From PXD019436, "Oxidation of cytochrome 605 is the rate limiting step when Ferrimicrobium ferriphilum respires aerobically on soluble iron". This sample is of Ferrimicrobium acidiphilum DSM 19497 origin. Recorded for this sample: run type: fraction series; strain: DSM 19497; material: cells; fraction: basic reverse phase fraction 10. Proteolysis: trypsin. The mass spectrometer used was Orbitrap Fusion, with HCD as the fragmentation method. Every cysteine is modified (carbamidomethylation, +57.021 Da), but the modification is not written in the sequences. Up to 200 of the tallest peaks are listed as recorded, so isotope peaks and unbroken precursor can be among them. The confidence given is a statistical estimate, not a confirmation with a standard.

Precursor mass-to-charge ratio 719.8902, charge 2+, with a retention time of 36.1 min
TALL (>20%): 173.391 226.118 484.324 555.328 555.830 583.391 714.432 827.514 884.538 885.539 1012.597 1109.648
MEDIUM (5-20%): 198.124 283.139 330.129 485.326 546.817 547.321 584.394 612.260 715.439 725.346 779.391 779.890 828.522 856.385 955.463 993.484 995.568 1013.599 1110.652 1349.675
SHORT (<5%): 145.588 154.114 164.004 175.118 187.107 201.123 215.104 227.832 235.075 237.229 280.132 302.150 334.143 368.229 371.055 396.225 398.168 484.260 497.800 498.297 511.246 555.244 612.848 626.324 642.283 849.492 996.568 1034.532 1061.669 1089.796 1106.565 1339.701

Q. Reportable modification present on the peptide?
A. No, none.

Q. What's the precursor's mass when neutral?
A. Neutral mass = 2 × (m/z − 1.00728) = 1437.766 Da.

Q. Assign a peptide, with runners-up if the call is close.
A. {"VDDPQGLMVPVLR": "99%"}

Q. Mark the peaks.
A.
y1 175.12
a2 187.11
internal PQ-CO 198.12
b2 215.10
internal PQ 226.12
internal PQG 283.14
b3 330.13
internal PQGL 396.23
internal DPQG 398.17
y4 484.32
y4 isotope 485.33
y10-NH3++ 546.82
y10-NH3++ isotope 547.32
b5 555.24
y10++ 555.33
y10++ isotope 555.83
y5 583.39
y5 isotope 584.39
b6 612.26
y6 714.43
y6 isotope 715.44
b7 725.35
y7 827.51
y7 isotope 828.52
b8 856.39
y8 884.54
y8 isotope 885.54
b9 955.46
y9-NH3 995.57
y9-NH3 isotope 996.57
y9 1012.60
y9 isotope 1013.60
y10 1109.65
y10 isotope 1110.65
y12 1339.70